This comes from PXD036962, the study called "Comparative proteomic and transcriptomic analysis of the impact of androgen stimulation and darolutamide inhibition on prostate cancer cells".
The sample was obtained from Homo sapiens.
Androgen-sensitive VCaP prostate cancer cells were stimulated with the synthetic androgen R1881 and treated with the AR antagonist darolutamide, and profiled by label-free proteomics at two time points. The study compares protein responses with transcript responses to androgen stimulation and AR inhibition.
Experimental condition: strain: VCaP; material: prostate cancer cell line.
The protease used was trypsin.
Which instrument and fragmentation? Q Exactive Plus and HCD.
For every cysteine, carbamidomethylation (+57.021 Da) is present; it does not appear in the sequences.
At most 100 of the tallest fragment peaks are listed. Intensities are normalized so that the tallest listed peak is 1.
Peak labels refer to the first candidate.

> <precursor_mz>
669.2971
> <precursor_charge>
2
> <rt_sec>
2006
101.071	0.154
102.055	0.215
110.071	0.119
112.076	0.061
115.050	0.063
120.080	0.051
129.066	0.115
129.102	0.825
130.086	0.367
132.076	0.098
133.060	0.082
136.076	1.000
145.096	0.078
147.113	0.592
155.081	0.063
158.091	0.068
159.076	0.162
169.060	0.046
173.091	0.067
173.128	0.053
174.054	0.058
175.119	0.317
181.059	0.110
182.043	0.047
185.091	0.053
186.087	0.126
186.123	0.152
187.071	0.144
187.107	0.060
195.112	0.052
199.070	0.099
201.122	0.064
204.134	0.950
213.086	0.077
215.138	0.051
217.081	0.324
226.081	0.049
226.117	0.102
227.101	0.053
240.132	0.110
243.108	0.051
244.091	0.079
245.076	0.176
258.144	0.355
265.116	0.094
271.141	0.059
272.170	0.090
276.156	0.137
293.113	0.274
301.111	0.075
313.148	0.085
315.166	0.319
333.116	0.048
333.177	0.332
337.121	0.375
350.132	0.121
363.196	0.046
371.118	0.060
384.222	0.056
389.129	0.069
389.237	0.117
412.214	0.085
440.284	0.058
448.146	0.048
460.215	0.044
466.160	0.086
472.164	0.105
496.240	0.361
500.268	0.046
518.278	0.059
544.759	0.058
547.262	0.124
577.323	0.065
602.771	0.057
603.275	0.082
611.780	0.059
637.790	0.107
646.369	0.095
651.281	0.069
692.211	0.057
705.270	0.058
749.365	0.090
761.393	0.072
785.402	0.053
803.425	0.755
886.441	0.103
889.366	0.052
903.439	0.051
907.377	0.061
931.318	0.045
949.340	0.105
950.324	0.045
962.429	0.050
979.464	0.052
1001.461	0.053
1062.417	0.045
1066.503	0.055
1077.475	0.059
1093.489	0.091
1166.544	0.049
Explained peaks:
102.06	imm E
129.10	y1-H2O
130.09	y1-NH3
147.11	y1
217.08	a2
245.08	b2
258.14	y2-H2O
276.16	y2
389.24	y3
448.15	int. NW[+31.9898]D
500.27	y4-H2O
518.28	y4
547.26	y8++
602.77	y9-H2O++
603.28	y9-NH3++
611.78	y9++
646.37	y5
692.21	b5
761.39	y6
931.32	b7-H2O
949.34	b7
962.43	y7-NH3
979.46	y7
1062.42	b8
1093.49	y8
Putative peptide: DENW[+31.9898]DKEIEK
How sure: good
Lower-ranked matches: none in contention
Calculated monoisotopic mass: 1336.5783 Da
Mass error: +1.0 ppm
Matched intensity: 30%
Backbone bonds with an ion: 9 of 9
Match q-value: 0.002
Protein match: Synapse-associated protein 1 (SYAP1, Q96A49)
Protein positions: 337-346
Precursor neutral mass: 1336.580 Da